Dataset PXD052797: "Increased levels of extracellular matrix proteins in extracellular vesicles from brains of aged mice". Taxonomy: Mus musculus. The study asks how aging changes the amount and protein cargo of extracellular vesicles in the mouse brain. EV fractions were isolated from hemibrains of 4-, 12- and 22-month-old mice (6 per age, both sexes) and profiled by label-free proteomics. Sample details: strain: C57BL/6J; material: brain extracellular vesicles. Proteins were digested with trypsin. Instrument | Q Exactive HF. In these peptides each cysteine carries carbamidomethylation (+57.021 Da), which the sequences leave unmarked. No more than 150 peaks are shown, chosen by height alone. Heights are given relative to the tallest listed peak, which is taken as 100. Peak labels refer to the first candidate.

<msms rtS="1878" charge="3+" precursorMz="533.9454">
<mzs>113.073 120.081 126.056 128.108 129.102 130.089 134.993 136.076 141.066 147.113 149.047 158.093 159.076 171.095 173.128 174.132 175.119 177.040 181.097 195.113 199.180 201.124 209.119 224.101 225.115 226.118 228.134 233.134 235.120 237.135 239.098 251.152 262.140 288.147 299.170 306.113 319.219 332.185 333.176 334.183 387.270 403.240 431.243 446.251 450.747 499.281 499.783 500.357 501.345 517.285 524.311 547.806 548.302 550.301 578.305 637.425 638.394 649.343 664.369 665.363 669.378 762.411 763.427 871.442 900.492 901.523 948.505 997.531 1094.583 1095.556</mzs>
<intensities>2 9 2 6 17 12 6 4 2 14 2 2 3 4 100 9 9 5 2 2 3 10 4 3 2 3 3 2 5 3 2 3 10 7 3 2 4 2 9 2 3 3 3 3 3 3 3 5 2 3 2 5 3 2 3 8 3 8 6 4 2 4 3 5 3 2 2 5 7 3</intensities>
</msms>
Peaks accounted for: {"120.081": "F immonium", "129.102": "y1-H2O", "141.066": "internal-GT-H2O", "147.113": "y1", "159.076": "internal-GT", "173.128": "a2", "174.132": "a2 isotope", "195.113": "internal-PP", "201.124": "b2", "235.120": "internal-PH", "237.135": "internal-HV", "262.140": "y2", "306.113": "internal-GTM(ox)", "333.176": "y3", "431.243": "internal-PPHV", "446.251": "y4", "450.747": "y8++", "499.281": "y9++", "499.783": "y9++ isotope", "547.806": "y10++", "578.305": "internal-PPHVF", "649.343": "internal-PPHVFA", "664.369": "y6", "763.427": "y7", "900.492": "y8", "997.531": "y9", "1094.583": "y10"}
Candidate: SLGTM(ox)PPHVFAIADK (very strong, 99%)
Chemical formula: C72H114N18O21S
Precursor mass error: +1.1 ppm
Backbone bonds with an ion: 10 of 14
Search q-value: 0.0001
Protein match: Unconventional myosin-VI (Myo6, Q64331)
Position in protein: 119-133
Taxon: Mus musculus
Order taken from the database: S1-L2, G3-M5, F10-A11